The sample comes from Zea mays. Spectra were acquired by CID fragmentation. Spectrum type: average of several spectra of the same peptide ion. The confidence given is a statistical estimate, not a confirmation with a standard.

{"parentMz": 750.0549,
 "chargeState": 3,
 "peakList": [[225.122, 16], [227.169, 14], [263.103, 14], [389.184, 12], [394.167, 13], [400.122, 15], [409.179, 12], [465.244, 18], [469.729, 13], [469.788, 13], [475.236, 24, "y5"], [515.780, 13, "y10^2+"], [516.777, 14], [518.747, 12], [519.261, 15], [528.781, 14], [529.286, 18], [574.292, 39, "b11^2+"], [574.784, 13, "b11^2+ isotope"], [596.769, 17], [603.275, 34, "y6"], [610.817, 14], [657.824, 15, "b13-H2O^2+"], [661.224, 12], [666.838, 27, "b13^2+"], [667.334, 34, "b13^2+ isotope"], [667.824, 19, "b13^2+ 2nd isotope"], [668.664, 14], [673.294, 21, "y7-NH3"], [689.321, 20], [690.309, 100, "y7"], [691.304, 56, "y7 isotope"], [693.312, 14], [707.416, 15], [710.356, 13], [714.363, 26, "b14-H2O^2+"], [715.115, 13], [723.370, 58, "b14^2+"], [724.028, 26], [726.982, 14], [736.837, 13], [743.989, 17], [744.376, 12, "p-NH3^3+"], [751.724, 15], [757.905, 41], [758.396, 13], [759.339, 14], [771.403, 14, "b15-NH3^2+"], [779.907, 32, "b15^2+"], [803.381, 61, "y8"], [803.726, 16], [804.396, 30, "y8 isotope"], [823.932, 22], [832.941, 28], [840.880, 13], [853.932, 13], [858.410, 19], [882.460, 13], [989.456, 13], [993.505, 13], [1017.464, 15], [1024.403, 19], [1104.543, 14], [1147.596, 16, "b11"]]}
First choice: EGPLVHIGAC(+57.02)LANLLSQGGEGR
Chance of being right: 90%
Also possible: none
Chemical formula: C95H158N30O31S
Calculated monoisotopic mass: 2247.1430 Da
Share of listed intensity explained: 48%
Order not shown by the fragments: E1-L11, G18-R22